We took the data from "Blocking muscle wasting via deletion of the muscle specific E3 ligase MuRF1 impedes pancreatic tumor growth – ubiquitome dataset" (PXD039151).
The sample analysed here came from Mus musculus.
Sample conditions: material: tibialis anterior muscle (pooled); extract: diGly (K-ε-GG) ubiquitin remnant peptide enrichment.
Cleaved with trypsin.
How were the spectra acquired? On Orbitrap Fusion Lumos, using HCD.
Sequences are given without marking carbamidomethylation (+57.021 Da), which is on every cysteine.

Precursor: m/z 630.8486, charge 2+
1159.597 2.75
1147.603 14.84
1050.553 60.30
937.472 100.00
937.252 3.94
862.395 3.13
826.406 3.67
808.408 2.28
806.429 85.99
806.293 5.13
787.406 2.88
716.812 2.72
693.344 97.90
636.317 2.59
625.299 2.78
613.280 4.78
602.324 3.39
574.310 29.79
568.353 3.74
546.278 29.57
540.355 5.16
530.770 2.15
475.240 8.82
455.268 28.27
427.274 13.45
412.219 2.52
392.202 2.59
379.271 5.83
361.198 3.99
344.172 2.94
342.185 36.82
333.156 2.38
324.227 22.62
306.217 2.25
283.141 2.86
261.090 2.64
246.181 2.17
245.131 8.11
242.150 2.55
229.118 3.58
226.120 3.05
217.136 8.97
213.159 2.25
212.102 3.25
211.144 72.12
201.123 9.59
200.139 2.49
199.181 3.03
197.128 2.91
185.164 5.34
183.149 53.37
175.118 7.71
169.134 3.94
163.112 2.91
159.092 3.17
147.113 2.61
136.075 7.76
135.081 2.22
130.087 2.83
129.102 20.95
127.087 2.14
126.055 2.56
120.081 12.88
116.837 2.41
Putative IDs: {"LPLMIFANWR": "99%"}
Chemical formula: C61H93N15O12S
Calculated monoisotopic mass: 1259.6849 Da
Cleavages seen: 9 of 9
Species: Mus musculus
Observed mass: 1259.683 Da
Residues the ladder does not order: none
Peak assignments:
937.472: y7
693.344: y5
806.429: y6
211.144: b2
1050.553: y8
183.149: a2
342.185: int PLM
574.310: y9++
546.278: y4
455.268: b4
324.227: b3
1147.603: y9
427.274: a4
120.081: Imm-F
217.136: int LM-CO
475.240: y3
245.131: int LM
175.118: y1
540.355: a5
361.198: y2
568.353: b5
159.092: Imm-W
344.172: y2-NH3
392.202: int MIF
333.156: int FAN
306.217: b3-H2O